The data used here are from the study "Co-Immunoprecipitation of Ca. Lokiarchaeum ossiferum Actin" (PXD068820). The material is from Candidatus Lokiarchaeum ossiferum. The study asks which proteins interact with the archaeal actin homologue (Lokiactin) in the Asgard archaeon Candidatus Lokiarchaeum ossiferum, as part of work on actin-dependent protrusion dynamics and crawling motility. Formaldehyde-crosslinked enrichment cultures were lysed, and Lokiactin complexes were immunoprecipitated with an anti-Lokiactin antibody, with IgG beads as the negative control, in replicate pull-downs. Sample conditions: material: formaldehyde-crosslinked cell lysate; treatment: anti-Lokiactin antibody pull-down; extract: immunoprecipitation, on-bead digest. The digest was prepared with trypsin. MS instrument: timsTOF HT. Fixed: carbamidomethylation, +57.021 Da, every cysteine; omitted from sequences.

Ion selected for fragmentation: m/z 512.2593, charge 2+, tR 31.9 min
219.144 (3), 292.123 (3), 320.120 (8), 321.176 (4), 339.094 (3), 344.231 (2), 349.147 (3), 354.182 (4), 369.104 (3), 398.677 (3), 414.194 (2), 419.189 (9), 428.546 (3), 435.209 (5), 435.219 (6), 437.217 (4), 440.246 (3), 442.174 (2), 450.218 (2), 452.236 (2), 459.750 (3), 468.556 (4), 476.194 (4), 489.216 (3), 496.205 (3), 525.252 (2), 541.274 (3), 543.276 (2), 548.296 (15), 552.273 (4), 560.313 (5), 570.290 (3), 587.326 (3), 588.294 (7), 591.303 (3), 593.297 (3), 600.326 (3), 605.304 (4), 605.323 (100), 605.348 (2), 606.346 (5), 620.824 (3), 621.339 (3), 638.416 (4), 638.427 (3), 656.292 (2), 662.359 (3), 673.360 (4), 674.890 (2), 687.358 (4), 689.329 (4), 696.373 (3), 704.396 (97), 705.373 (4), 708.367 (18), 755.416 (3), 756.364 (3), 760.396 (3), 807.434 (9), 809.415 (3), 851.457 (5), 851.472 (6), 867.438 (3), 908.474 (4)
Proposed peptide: DGFVGLNSSK
Conf.: almost certain
Modifications: none
Formula: C44H70N12O16
Theoretical neutral mass: 1022.5033 Da
Matched intensity: 59%
Bonds covered: 7 of 9
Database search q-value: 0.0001
Protein match: Small ribosomal subunit protein uS5 (rps5, A0ABY6HUR8)
Order taken from the database: S8-K10
Ions assigned:
292.123	a3
320.120	b3
321.176	y3
419.189	b4
435.219	y4
548.296	y5
587.326	y6-18
588.294	y6-17
605.323	y6
687.358	y7-17
704.396	y7
851.457	y8
908.474	y9